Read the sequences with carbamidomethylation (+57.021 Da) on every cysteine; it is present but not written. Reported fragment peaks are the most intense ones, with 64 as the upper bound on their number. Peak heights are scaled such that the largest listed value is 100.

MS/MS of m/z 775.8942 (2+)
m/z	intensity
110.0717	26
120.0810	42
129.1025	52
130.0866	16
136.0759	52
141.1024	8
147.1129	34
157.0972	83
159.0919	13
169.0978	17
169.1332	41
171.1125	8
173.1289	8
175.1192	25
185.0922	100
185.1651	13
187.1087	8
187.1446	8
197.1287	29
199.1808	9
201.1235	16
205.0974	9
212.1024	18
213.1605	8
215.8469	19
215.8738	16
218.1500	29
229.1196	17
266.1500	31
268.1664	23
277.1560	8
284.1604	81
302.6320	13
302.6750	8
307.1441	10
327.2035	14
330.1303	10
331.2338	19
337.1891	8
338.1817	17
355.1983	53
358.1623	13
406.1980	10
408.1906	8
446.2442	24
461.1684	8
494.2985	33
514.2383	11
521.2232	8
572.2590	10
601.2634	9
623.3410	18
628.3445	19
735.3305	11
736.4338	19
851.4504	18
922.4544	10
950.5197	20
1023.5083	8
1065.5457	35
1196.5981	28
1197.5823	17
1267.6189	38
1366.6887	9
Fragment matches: y1+ +K = 147.1129, y2+ +A = 218.1500, y3+ +L = 331.2338, y4+ +Y = 494.2985, y5+ +E = 623.3410, y7+ +DI = 851.4504, y8+ +V = 950.5197, y9+ +D = 1065.5457, y10+ +M = 1196.5981, y11+ +A = 1267.6189, y12+ +V = 1366.6887, b2+ +SP = 185.0922, b3+ +V = 284.1604, b4+ +A = 355.1983, b6+ +MD = 601.2634, y1-H2O+ = 129.1025, y1-NH3+ = 130.0866, y2-NH3+ = 201.1235, b3-H2O+ = 266.1500, b4-H2O+ = 337.1891, a2+ = 157.0972, a4+ = 327.2035, internal PV-CO = 169.1332, internal VA = 171.1125, internal PV = 197.1287, internal DI = 229.1196, internal PVA = 268.1664, internal YL = 277.1560, internal DVD = 330.1303, internal DIE = 358.1623, internal IEY = 406.1980, internal MDVD = 461.1684, internal DIEY = 521.2232, Imm-Y = 136.0759
Top candidate: SPVAMDVDIEYLAK (confident, 99%)
PTMs: none | Chemical formula: C69H111N15O23S | Theoretical neutral mass: 1549.7698 Da | Matched intensity: 69% | Bond coverage: 11 of 13 | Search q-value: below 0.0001 | Precursor neutral mass: 1549.774 Da

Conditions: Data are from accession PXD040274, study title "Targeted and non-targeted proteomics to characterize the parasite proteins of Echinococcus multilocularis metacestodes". The sample is from Echinococcus multilocularis. The sample: material: metacestode vesicle tissue; method: nanoLC C18, Q Exactive, data-dependent label-free. Enzyme used for proteolysis: trypsin. Fragmentation = HCD.